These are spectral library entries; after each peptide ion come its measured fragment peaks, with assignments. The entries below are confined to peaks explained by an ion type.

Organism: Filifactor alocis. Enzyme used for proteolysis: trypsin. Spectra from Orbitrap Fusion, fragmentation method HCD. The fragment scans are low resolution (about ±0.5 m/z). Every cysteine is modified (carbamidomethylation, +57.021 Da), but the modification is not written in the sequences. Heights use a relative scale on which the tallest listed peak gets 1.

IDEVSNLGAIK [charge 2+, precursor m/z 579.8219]
- 147.04[0.26] = y1
- 201.11[0.41] = a2
- 229.10[0.70] = b2
- 358.12[0.31] = b3
- 702.34[1.00] = y7
- 703.27[0.22] = y7 isotope
- 801.45[0.53] = y8
- 802.45[0.19] = y8 isotope
- 930.36[0.65] = y9
- 931.36[0.19] = y9 isotope
- 1045.39[0.86] = y10
- 1046.37[0.42] = y10 isotope
Conf.: very likely, 95%

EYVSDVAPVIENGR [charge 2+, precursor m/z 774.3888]
- 265.02[0.22] = a2
- 275.14[0.08] = b2-H2O
- 293.06[0.29] = b2
- 346.10[0.10] = y3
- 374.11[0.20] = b3-H2O
- 375.17[0.05] = b3-H2O isotope
- 392.32[0.07] = b3
- 475.13[0.06] = y4
- 576.09[0.17] = b5-H2O
- 588.27[0.11] = y5
- 594.19[0.08] = b5
- 784.39[1.00] = y7
- 785.34[0.26] = y7 isotope
- 855.36[0.74] = y8
- 856.36[0.29] = y8 isotope
- 954.45[0.23] = y9
- 955.51[0.10] = y9 isotope
- 1069.55[0.16] = y10
- 1070.41[0.06] = y10 isotope
- 1156.44[0.48] = y11
- 1157.56[0.34] = y11 isotope
- 1255.56[0.15] = y12
Conf.: near certain, 99%

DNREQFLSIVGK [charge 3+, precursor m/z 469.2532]
- 147.07[0.26] = y1
- 186.05[0.23] = y2-H2O
- 204.03[0.99] = y2
- 211.95[0.15] = b2-H2O
- 303.18[0.91] = y3
- 322.09[0.19] = b5(2+)
- 373.25[0.23] = y7-H2O(2+)
- 416.31[0.32] = y4
- 503.27[1.00] = y5
- 504.26[0.34] = y5 isotope
- 515.23[0.22] = b4
- 615.27[0.27] = a5
- 616.32[0.39] = y6
- 617.47[0.15] = y6 isotope
- 643.31[0.73] = b5
- 644.21[0.21] = b5 isotope
- 790.26[0.55] = b6
Conf.: near certain, 99%

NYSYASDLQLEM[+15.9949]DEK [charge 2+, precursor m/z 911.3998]
- 250.07[1.00] = a2
- 261.04[0.26] = b2-NH3
- 278.01[0.87] = b2
- 347.07[0.47] = b3-H2O
- 365.13[0.28] = b3
- 391.09[0.21] = y3
- 509.97[0.18] = b4-H2O
- 538.03[0.30] = y4
- 667.10[0.35] = y5
- 667.96[0.17] = y5 isotope
- 780.27[0.36] = y6
- 902.42[0.16] = prec-H2O(2+)
- 908.27[0.17] = y7
- 1021.31[0.22] = y8
- 1136.40[0.28] = y9
- 1223.30[0.75] = y10
- 1224.44[0.32] = y10 isotope
- 1294.51[0.42] = y11
- 1295.51[0.33] = y11 isotope
- 1457.47[0.24] = y12
- 1544.54[0.33] = y13
Conf.: near certain, 99%

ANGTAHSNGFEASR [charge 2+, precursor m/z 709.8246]
- 175.13[0.17] = y1
- 243.02[0.11] = b3
- 333.20[0.14] = y3
- 397.18[0.14] = b5-H2O
- 502.75[0.35] = y9(2+)
- 529.24[0.10] = y10-H2O(2+)
- 538.50[0.17] = y10(2+)
- 552.29[0.23] = b6
- 608.36[0.13] = y12-H2O(2+)
- 617.33[0.62] = y12(2+)
- 666.25[0.20] = y6
- 700.94[1.00] = prec-H2O(2+)
- 780.24[0.48] = y7
- 781.24[0.12] = y7 isotope
- 867.30[0.78] = y8
- 868.25[0.36] = y8 isotope
- 1004.36[0.67] = y9
- 1005.44[0.42] = y9 isotope
- 1075.42[0.38] = y10
- 1233.43[0.21] = y12
Conf.: near certain, 99%